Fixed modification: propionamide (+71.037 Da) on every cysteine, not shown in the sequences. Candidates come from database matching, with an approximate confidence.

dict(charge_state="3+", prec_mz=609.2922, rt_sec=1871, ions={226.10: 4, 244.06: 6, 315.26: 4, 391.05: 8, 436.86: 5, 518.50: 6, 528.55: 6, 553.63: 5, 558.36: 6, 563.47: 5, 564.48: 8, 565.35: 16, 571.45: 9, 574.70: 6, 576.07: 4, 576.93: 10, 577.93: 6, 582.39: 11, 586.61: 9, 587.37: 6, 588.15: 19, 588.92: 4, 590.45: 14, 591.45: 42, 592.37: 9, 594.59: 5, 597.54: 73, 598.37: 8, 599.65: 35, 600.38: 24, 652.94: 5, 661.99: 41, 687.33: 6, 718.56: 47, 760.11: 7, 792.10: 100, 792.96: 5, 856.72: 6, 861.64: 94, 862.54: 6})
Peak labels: {"315.26": "y(3) +PAK", "558.36": "y(6) +GSV", "687.33": "y(7) +E", "436.86": "y(9)^2+ +GK", "518.50": "y(10)^2+ +Y", "597.54": "y(12)^2+ +SA", "661.99": "y(13)^2+ +E", "718.56": "y(14)^2+ +I", "792.10": "y(15)^2+ +M[Oxidation]", "856.72": "y(16)^2+ +E", "571.45": "y(16)^3+", "244.06": "b(2) +NE", "391.05": "b(3) +M[Oxidation]", "226.10": "b(2)-H2O"}
Peptide: NEM[Oxidation]IESAYGKEGSVPAK - very strong, 99%
Elemental formula: C77H124N20O29S
Calculated mass: 1824.8564 Da
Bond coverage: 10 of 16
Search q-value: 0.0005
Residues whose order the peaks leave open: S6-A7, G9-K10, G12-V14, P15-K17

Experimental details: Source species: Clostridioides difficile 630. Recorded for this sample: strain: 630Δerm; material: cells; extract: cytosolic protein fraction; medium: brain heart infusion (BHI) complex medium; time: late exponential phase; internal standard: 15N-labelled cells grown on 15N-CDCM. Protease for the digest: trypsin. Run on LTQ Orbitrap Velos, fragmented with CID. Fragment m/z values are accurate only to about 0.5.